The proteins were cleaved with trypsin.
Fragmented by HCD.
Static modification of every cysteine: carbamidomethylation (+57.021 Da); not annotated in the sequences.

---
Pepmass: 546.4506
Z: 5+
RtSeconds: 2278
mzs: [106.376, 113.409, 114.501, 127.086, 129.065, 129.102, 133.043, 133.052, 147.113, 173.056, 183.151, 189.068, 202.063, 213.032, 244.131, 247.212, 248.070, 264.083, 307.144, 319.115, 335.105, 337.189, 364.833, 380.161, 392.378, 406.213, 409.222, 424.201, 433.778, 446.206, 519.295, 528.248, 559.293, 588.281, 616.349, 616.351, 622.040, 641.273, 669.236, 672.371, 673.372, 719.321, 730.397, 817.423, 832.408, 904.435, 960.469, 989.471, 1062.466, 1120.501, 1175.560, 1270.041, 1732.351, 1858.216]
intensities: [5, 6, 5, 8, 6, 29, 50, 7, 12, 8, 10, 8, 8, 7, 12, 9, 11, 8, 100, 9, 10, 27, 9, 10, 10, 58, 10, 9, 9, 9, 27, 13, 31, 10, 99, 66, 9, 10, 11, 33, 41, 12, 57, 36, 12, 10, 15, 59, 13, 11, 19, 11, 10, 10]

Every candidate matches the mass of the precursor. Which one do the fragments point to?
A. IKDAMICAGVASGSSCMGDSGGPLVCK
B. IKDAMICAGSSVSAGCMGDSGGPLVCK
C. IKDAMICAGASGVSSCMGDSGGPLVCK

C; IKDAMICAGASGVSSCMGDSGGPLVCK. Matched b and y ions by option: 16 for A, 16 for B and 18 for C.

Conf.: 99%
Peaks accounted for: 129.065 int AG, 129.102 y1-H2O, 133.043 imm C(cam), 147.113 y1, 173.056 int GD, 189.068 int MG, 244.131 int KD, 248.070 int SC, 307.144 y2, 335.105 int SSC, 337.189 y6++, 406.213 y3, 409.222 y8++, 446.206 int KDAM, 519.295 y4, 559.293 b5, 588.281 b12++, 616.349 y5, 672.371 b6, 673.372 y6, 730.397 y7, 817.423 y8, 832.408 b7, 960.469 b9, 989.471 y10, 1120.501 y11, 1175.560 b12